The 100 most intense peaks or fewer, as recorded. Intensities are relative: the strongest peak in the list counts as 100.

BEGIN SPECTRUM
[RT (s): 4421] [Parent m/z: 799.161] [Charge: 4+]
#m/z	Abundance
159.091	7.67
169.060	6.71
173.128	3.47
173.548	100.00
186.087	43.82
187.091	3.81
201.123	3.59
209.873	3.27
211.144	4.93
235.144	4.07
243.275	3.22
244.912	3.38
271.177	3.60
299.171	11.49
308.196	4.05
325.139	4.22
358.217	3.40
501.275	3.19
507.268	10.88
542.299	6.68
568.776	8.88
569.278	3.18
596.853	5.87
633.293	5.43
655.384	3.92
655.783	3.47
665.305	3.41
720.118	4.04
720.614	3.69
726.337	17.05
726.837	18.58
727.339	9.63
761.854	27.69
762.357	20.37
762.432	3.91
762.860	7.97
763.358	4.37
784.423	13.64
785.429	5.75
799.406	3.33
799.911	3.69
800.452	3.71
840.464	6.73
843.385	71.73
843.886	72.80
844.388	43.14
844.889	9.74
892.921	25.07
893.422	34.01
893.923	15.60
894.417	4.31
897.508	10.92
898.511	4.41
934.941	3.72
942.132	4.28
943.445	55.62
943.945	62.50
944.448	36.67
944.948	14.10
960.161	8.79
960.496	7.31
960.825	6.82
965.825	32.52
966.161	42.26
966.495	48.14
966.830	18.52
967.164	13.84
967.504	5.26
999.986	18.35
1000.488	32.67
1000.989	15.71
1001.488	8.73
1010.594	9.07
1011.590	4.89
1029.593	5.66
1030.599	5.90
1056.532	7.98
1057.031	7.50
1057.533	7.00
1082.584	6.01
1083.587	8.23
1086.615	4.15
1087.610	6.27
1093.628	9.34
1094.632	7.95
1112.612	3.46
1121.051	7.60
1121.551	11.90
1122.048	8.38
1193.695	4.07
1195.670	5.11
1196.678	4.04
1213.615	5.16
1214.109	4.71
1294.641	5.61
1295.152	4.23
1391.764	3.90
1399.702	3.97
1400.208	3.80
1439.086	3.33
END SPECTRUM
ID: ANLPPLYALELLTVYAWEAGTREDANFR
Confidence: firm
Molecular formula: C147H221N37O43
Monoisotopic mass: 3192.6244 Da
Intensity explained: 75%
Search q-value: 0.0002
From protein: 2'-5'-oligoadenylate synthase-like protein 1 (Oasl1, Q8VI94)
Protein positions: 224-251
Species: Mus musculus
Ion assignments: 507.27 y4, 568.78 y10 2+, 633.29 y11 2+, 726.34 y12 2+, 761.85 y13 2+, 843.39 y14 2+, 892.92 y15 2+, 943.45 y16 2+, 999.99 y17 2+, 1056.53 y18 2+, 1121.05 y19 2+, 1294.64 y22 2+, 1399.70 y24 2+, 965.83 y25 3+, 186.09 b2, 299.17 b3, 840.46 b8, 1082.58 b10, 1195.67 b11, 169.06 b2-NH3, 271.18 a3, 173.13 internal-TV-CO, 201.12 internal-TV, 211.14 internal-LP, 308.20 internal-LPP, 542.30 internal-PPLYA, 655.38 internal-PPLYAL, 159.09 Imm-W, 187.09 b2 M+1, 569.28 y10 2+ M+1, 726.84 y12 2+ M+1, 727.34 y12 2+ M+2, 762.36 y13 2+ M+1, 762.86 y13 2+ M+2, 763.36 y13 2+ M+3, 843.89 y14 2+ M+1, 844.39 y14 2+ M+2, 844.89 y14 2+ M+3, 893.42 y15 2+ M+1, 893.92 y15 2+ M+2, 894.42 y15 2+ M+3, 943.95 y16 2+ M+1, 944.45 y16 2+ M+2, 944.95 y16 2+ M+3, 966.16 y25 3+ M+1, 966.50 y25 3+ M+2, 966.83 y25 3+ M+3, 1000.49 y17 2+ M+1, 1000.99 y17 2+ M+2, 1001.49 y17 2+ M+3, 1057.03 y18 2+ M+1, 1057.53 y18 2+ M+2, 1121.55 y19 2+ M+1, 1122.05 y19 2+ M+2, 1196.68 b11 M+1, 1295.15 y22 2+ M+1, 1400.21 y24 2+ M+1

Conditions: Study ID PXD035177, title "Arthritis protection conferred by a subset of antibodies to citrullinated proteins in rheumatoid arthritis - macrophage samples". Sample from Mus musculus. LPS-stimulated macrophage membrane/cytosolic protein extract immunoprecipitated with biotinylated antibodies on streptavidin beads; DTT/iodoacetamide, trypsin digestion, C18 desalting; nanoLC C18 50 cm, 80 min gradient, Orbitrap Fusion Lumos. Sample details: material: macrophage protein extract; treatment: LPS stimulation overnight; dose: 500 ng/ml LPS; extract: immunoprecipitation with biotinylated monoclonal antibody. Protease: trypsin. Fragmentation by HCD; spectra measured on Orbitrap Fusion Lumos.